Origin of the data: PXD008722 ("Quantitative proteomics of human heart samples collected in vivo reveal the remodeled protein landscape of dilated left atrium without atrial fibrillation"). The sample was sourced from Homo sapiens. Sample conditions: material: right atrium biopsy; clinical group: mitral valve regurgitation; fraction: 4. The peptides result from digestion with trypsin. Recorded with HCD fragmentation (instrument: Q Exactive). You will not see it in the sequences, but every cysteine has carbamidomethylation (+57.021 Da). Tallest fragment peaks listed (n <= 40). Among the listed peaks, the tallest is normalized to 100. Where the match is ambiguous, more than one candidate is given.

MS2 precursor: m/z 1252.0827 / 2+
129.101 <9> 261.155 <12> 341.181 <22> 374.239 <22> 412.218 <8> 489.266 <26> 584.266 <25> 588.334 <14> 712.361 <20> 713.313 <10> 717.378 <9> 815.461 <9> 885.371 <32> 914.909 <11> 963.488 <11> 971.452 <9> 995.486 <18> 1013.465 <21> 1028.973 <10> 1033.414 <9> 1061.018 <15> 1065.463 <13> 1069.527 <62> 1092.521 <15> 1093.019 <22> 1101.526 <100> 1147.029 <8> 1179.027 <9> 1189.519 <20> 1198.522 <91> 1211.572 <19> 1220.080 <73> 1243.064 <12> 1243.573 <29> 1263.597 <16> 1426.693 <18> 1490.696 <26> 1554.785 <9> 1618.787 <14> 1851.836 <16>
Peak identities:
- y2, 261.155
- y3, 374.239
- y4, 489.266
- y5, 588.334
- y6, 717.378
- y12, 1490.696
- y13, 1618.787
- y17^2+, 995.486
- y19^2+, 1101.526
- b8, 885.371
- b9, 1013.465
- b18^2+, 1065.463
- b20^2+, 1179.027
- y1-H2O, 129.101
- y12-CH4SO, 1426.693
- y13-CH4SO, 1554.785
- y17-CH4SO^2+, 963.488
- y19-CH4SO^2+, 1069.527
- y19-NH3^2+, 1093.019
- b16-CH4SO, 1851.836
- p-CH4SO^2+, 1220.080
- p-H2O^2+, 1243.064
- p-NH3^2+, 1243.573
- internal PDK, 341.181
- internal PDKA, 412.218
- internal PDKAGD, 584.266
Possible peptides:
1. WDPDKAGDKPHM[+15.9949]QTYEVDLNK - high, 99%
Modifications: oxidation on M12
Elemental formula: C109H163N29O37S
Calculated mass: 2502.1485 Da
Intensity explained: 71%
Bonds covered: 10 of 20
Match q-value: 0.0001
From protein: Succinate dehydrogenase [ubiquinone] iron-sulfur subunit, mitochondrial (SDHB, P21912)
Location: 47-67
Organism: Homo sapiens
Measured neutral mass: 2502.151 Da
Residues the ladder does not order: W1-D2, P3-D4, K5-D8, P10-Y15